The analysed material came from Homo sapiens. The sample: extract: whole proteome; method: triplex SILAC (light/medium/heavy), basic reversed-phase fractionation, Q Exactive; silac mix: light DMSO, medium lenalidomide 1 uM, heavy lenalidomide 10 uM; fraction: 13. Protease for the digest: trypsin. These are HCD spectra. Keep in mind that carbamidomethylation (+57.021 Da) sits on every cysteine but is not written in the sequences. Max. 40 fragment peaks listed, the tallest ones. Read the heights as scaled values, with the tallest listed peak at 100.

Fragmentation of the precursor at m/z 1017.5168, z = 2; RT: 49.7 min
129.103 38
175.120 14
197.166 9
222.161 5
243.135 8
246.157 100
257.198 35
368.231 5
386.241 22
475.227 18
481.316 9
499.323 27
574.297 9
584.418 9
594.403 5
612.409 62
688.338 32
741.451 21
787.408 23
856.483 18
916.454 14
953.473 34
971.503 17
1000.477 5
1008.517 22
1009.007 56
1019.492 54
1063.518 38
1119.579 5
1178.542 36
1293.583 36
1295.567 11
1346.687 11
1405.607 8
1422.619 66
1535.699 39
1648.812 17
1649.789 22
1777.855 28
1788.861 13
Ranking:
* KKELIEDDFEVNVNDAR: 99%
Mods: none; Elemental formula: C87H140N24O32; Error: +6.1 ppm; Share of listed intensity explained: 83%; From protein: ESF1 homolog (ESF1, Q9H501); Protein's organism: Homo sapiens; Precursor neutral mass: 2033.019 Da; Residues the ladder does not order: N14-D15
What each peak is: y1 at 175.120, y2 at 246.157, y4 at 475.227, y5 at 574.297, y6 at 688.338, y7 at 787.408, y8 at 916.454, y9 at 1063.518, y10 at 1178.542, y11 at 1293.583, y12 at 1422.619, y13 at 1535.699, y15 at 1777.855, y16(2+) at 953.473, b2 at 257.198, b3 at 386.241, b4 at 499.323, b5 at 612.409, b6 at 741.451, b7 at 856.483, b8 at 971.503, b11 at 1346.687, b15 at 1788.861, y12-17 at 1405.607, b3-18 at 368.231, b4-18 at 481.316, b5-18 at 594.403, a5 at 584.418, parent-18(2+) at 1008.517, parent-17(2+) at 1009.007, int. EL at 243.135